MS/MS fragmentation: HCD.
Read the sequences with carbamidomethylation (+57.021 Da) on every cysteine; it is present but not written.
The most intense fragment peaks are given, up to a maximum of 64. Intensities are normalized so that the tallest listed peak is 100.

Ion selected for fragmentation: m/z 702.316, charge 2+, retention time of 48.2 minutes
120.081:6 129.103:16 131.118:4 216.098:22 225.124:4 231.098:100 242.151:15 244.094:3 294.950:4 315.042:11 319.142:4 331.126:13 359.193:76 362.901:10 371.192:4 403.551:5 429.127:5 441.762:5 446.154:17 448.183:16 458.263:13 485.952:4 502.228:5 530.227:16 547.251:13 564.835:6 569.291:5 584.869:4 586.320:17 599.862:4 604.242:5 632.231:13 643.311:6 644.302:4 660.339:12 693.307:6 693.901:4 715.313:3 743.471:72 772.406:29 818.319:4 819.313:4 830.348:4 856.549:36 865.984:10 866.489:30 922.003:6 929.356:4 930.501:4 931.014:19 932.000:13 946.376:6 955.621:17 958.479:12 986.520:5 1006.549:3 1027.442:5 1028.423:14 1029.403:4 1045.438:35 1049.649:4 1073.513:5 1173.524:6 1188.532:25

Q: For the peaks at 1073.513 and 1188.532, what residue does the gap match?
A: The two peaks differ by 115.019; this matches aspartate (D), residue mass 115.027.

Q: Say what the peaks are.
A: 216.098 b2; 231.098 y2; 331.126 b3; 359.193 y3; 429.127 b4-17; 446.154 b4; 458.263 y4; 569.291 y5-17; 586.320 y5; 604.242 a5; 632.231 b5; 693.307 parent-18^2+; 772.406 y6; 818.319 b6; 946.376 b7; 958.479 y7; 1028.423 b8-17; 1045.438 b8; 1073.513 y8; 1173.524 b9; 1188.532 y9

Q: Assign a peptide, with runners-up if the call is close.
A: TNDDWWQVKPD
Est. probability: 0.99
Lower-ranked matches: none close

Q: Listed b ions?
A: b2, b3, b4, b5, b6, b7, b8 and b9.